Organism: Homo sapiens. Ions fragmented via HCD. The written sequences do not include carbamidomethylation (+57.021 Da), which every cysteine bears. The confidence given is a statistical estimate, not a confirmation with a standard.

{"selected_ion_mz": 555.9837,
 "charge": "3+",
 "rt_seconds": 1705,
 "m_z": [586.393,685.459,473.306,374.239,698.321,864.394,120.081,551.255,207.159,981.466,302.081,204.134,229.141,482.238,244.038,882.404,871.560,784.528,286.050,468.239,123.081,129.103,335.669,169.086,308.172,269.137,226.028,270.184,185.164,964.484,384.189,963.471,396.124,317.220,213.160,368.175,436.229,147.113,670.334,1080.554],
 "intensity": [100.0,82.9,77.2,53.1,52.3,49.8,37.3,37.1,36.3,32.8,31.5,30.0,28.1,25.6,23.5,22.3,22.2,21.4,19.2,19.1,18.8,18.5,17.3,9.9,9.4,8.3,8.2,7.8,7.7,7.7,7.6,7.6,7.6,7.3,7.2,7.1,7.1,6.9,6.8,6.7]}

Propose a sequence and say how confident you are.
GLHQDFPSVVLVGLGK
Estimated confidence: high
Other possibilities: none close

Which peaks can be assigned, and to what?
147.113 y1, 204.134 y2, 317.220 y3, 374.239 y4, 473.306 y5, 586.393 y6, 685.459 y7, 784.528 y8, 871.560 y9, 308.172 b3, 436.229 b4, 551.255 b5, 698.321 b6, 882.404 b8, 981.466 b9, 1080.554 b10, 129.103 y1-H2O, 864.394 b8-H2O, 963.471 b9-H2O, 482.238 b9-H2O++, 670.334 a6, 185.164 VL-CO internal, 213.160 VL internal, 120.081 immonium F

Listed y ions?
y1, y2, y3, y4, y5, y6, y7, y8 and y9.